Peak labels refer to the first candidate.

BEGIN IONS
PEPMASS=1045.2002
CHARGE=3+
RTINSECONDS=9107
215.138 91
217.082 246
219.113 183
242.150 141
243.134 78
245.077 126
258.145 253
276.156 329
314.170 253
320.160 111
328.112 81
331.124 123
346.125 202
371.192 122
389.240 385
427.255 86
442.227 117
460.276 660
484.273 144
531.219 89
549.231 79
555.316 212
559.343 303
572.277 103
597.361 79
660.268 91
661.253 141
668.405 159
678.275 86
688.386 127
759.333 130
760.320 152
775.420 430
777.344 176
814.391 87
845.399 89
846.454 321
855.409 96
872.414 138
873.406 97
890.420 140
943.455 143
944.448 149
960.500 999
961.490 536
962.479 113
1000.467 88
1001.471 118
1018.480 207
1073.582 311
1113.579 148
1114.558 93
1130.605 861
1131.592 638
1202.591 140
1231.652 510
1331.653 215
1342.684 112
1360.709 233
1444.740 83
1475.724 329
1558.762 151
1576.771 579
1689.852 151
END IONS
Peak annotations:
- 276.16: y2
- 389.24: y3
- 460.28: y4
- 559.34: y5
- 688.39: y6
- 775.42: y7
- 846.45: y8
- 960.50: y9
- 1073.58: y10
- 1130.61: y11
- 1231.65: y12
- 1360.71: y13
- 1475.72: y14
- 1576.77: y15
- 1689.85: y16
- 219.11: b2
- 320.16: b3
- 549.23: b5
- 678.28: b6
- 777.34: b7
- 890.42: b8
- 1018.48: b10
- 1331.65: b13
- 1444.74: b14
- 258.15: y2-H2O
- 1342.68: y13-H2O
- 1558.76: y15-H2O
- 531.22: b5-H2O
- 660.27: b6-H2O
- 661.25: b6-NH3
- 759.33: b7-H2O
- 760.32: b7-NH3
- 872.41: b8-H2O
- 873.41: b8-NH3
- 943.46: b9-H2O
- 1000.47: b10-H2O
- 215.14: internal IT
- 217.08: internal TD
- 242.15: internal LAG
- 243.13: internal EL
- 245.08: internal DE
- 314.17: internal LAE
- 328.11: internal TDE-H2O
- 331.12: internal TND
- 346.13: internal TDE
- 371.19: internal GLAE
- 427.26: internal LAEL
Putative peptide: AFTNDEVLAGLAELITDETGINASEVALEK - 99%
Calculated monoisotopic mass: 3132.5714 Da | Protein match: Acyl carrier protein (NMQ05_08230, A0ACD4BAD9) | Location: 2-31 | Measured neutral mass: 3132.579 Da | Order not fixed by the main ion series: A1-F2, N4-D5, A9-G10, L11-E13, E29-K30

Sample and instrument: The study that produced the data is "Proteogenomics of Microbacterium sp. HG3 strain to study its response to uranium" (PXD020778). Species sampled: Microbacterium sp. Recorded for this sample: strain: HG3. Enzyme used for proteolysis: trypsin. Acquisition instrument: Q Exactive HF.